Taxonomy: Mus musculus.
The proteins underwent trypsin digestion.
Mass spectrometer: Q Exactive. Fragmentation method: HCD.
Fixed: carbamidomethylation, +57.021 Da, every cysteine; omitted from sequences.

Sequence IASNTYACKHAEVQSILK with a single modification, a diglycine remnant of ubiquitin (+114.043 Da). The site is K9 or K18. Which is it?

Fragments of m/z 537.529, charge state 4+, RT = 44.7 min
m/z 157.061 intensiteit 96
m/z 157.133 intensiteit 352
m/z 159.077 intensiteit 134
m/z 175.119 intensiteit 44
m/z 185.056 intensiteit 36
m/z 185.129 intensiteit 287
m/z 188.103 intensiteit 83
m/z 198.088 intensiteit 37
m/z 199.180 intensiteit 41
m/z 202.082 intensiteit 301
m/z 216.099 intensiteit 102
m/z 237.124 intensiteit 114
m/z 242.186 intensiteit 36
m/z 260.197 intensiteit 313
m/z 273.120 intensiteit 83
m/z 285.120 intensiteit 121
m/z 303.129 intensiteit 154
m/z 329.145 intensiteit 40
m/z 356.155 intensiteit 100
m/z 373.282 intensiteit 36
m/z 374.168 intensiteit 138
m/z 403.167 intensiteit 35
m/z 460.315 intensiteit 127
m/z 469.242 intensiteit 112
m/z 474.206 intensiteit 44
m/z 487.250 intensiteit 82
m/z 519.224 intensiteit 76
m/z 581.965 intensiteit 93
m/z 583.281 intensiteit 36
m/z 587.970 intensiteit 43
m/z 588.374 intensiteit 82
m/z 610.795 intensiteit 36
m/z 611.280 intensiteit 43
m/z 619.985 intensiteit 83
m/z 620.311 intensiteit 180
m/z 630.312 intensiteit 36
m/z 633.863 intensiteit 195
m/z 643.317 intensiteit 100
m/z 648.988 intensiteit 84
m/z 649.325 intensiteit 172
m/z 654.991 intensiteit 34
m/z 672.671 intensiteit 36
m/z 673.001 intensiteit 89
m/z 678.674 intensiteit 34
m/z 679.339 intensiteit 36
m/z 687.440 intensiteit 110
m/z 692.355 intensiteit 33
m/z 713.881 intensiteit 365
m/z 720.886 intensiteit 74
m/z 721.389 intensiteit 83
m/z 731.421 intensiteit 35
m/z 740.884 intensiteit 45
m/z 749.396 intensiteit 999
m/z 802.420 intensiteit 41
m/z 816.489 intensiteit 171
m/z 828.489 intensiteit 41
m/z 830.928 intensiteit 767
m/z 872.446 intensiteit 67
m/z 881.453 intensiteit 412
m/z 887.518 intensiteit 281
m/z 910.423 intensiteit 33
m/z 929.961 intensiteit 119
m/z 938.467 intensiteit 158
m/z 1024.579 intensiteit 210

Site: K9. Peptide: IASNTYACK[GG]HAEVQSILK. The signal assigned to y2 at 260.197, y8 at 887.518 and y9 at 1024.579 is compatible with K9 and not with K18.

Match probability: 99%
Peak assignments:
- y2, 260.197
- y3, 373.282
- y4, 460.315
- y5, 588.374
- y6, 687.440
- y7, 816.489
- y8, 887.518
- y9, 1024.579
- y10^2, 633.863
- y11^2, 713.881
- y12^2, 749.396
- y13^2, 830.928
- y14^2, 881.453
- y14^3, 587.970
- y15^2, 938.467
- y16^3, 654.991
- y17^3, 678.674
- b2, 185.129
- b5, 487.250
- y2-18, 242.186
- y12-17^2, 740.884
- y14-18^2, 872.446
- y15-17^2, 929.961
- b5-18, 469.242
- a2, 157.133
- int AS, 159.077
- int NT-28, 188.103
- int NT-18, 198.088
- int SN, 202.082
- int NT, 216.099
- int ASN, 273.120
- int SNT-18, 285.120
- int SNT, 303.129
- int ASNT, 374.168